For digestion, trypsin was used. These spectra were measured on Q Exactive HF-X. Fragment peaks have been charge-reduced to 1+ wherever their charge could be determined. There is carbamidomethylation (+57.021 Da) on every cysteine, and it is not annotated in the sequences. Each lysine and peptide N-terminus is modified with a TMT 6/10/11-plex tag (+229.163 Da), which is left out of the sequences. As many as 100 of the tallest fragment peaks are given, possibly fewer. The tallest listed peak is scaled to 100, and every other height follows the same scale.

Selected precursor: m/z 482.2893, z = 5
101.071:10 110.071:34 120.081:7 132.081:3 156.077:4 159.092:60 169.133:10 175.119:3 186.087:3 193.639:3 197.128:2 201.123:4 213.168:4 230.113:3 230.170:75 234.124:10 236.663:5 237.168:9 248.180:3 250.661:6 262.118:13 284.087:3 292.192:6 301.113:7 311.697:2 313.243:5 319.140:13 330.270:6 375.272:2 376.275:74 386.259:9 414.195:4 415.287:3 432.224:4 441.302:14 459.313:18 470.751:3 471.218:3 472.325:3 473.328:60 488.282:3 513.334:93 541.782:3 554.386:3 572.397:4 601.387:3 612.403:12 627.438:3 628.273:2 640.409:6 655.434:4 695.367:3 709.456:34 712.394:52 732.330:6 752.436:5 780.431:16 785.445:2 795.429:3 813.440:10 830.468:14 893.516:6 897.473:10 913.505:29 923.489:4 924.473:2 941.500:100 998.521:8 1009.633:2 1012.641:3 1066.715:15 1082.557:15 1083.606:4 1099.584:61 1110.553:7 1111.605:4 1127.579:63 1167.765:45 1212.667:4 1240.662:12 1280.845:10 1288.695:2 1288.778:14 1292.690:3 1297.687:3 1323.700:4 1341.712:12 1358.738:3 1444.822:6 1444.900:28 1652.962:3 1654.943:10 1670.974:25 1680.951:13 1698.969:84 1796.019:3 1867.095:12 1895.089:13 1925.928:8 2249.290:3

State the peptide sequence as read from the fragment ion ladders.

A neutral mass of 2406.410 Da follows from the precursor at m/z 482.2893 with charge 5+.

y ions: C-terminus first, starting mass water plus a proton (19.018):
y1 376.275: +357.257 = K(+229.16)
y2 513.334: +137.059 = H
y3 612.403: +99.069 = V
y4 709.456: +97.053 = P
y5 1066.715: +357.259 = K(+229.16)
y6 1167.765: +101.050 = T
y7 1280.845: +113.080 = L/I
MH+ exceeds the last y ion by 1126.57, corresponding to a stretch that the mass alone does not identify

Beginning at a proton (1.007), read the b ions from the N-terminus:
b ion 712.394: +711.387 = a stretch that the mass alone does not identify
b ion 813.440: +101.046 = T
b ion 941.500: +128.060 = Q
b ion 1127.579: +186.079 = W
b ion 1240.662: +113.083 = L/I
b ion 1341.712: +101.050 = T
b ion 1698.969: +357.257 = K(+229.16)
b ion 1796.019: +97.050 = P
b ion 1895.089: +99.070 = V
(MH+ - H2O) less the final b ion: 494.32 = a gap, perhaps H + K(+229.16)

So far the sequence reads <711.387>TQWLTKPVHK, with masses in place of the unread parts. L = Leu or Ile.

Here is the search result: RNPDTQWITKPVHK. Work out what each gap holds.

711.387 Da is [TMT6plex]-RNPD, whose residues add up to 711.387.
Its calculated mass is 2406.410 Da, and the precursor gives 2406.410.

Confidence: 0.99
Interpreted peaks:
imm(Q) 101.071
imm(H) 110.071
imm(W) 159.092
internal PV-CO 169.133
b1(2+) 193.639
internal PV 197.128
internal TQ 230.113
cleaved tag 230.170
b2(2+) 250.661
y1 376.275
internal TK-H2O 441.302
internal TK 459.313
y2 513.334
internal KPV 554.386
internal ITK 572.397
y3 612.403
internal PDTQW 628.273
internal TKPV 655.434
b4-NH3 695.367
y4 709.456
b4 712.394
a5 785.445
b5-H2O 795.429
b5 813.440
a6 913.505
b6-H2O 923.489
b6-NH3 924.473
b6 941.500
y5 1066.715
a7 1099.584
b7-NH3 1110.553
b7 1127.579
y6 1167.765
a8 1212.667
b8 1240.662
y7 1280.845
b9-H2O 1323.700
b9 1341.712
a10 1670.974
b10-H2O 1680.951
b10 1698.969
b11 1796.019
a12 1867.095
b12 1895.089